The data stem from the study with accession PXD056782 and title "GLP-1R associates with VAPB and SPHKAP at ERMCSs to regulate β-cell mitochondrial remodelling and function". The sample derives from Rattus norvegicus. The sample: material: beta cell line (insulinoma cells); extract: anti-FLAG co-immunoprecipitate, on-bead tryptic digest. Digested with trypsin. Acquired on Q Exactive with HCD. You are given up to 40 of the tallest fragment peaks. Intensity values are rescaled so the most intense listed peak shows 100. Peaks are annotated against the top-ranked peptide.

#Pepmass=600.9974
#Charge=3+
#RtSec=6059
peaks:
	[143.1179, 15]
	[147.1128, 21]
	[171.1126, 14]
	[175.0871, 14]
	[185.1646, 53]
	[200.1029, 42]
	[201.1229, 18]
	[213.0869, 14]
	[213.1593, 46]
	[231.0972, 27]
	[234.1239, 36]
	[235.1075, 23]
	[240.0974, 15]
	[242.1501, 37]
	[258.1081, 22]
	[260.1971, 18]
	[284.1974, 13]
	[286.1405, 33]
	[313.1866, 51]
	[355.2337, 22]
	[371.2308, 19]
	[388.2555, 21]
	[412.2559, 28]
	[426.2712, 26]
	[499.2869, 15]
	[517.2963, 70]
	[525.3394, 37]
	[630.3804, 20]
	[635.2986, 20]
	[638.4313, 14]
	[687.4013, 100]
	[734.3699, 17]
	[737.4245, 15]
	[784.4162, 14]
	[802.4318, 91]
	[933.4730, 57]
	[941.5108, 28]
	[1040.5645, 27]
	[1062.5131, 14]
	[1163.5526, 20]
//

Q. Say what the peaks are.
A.
  147.1128 y1
  260.1971 y2
  388.2555 y3
  517.2963 y4
  630.3804 y5
  687.4013 y6
  802.4318 y7
  933.4730 y8
  1062.5131 y9
  1163.5526 y10
  213.1593 b2
  284.1974 b3
  412.2559 b4
  525.3394 b5
  638.4313 b6
  371.2308 y3-NH3
  499.2869 y4-H2O
  784.4162 y7-H2O
  185.1646 a2
  143.1179 int GI-CO
  171.1126 int GI
  200.1029 int AQ
  213.0869 int TE-H2O
  231.0972 int TE
  240.0974 int EQ-H2O
  242.1501 int QL
  258.1081 int EQ
  286.1405 int DGI
  313.1866 int LAQ
  355.2337 int QLL
  426.2712 int LAQL

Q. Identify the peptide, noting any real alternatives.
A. VLAQLLTEMDGIEQLK (confident)

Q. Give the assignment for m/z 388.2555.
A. The signal at m/z 388.2555 corresponds to y3, namely the last 3 residues (QLK), charge 1+.

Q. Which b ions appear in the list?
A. b2, b3, b4, b5 and b6.